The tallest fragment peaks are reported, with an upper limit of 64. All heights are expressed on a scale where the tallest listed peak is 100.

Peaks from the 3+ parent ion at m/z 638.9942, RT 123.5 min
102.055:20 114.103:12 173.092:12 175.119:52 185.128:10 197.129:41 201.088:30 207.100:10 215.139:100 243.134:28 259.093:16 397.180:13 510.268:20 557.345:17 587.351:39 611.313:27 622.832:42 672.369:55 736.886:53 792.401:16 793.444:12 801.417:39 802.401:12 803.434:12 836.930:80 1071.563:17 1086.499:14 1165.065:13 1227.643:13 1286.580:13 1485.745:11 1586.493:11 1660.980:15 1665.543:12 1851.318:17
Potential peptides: {"ELAEEVGVRETDAELVR": "confident, 99%"}
Modified residues: none
Formula: C80H135N23O31
Error: -4.5 ppm
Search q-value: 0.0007
Precursor neutral mass: 1913.961 Da
Marked peaks: {"102.06": "a1", "173.09": "internal AE-CO", "175.12": "y1", "185.13": "internal LA", "201.09": "internal AE", "215.14": "a2", "243.13": "b2", "259.09": "internal EE", "587.35": "y5", "622.83": "y11(2+)", "672.37": "y12(2+)", "736.89": "y13(2+)", "792.40": "y14-H2O(2+)", "801.42": "y14(2+)", "803.43": "y7", "836.93": "y15(2+)", "1227.64": "y11-NH3"}

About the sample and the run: This one is from Haloferax volcanii. Sample conditions: material: cytoplasmic extract, nickel affinity eluate; extract: His6-tag co-affinity isolation, tryptic digest. Protease for the digest: trypsin. Fragmentation was carried out by HCD, with LTQ Orbitrap Velos as the instrument.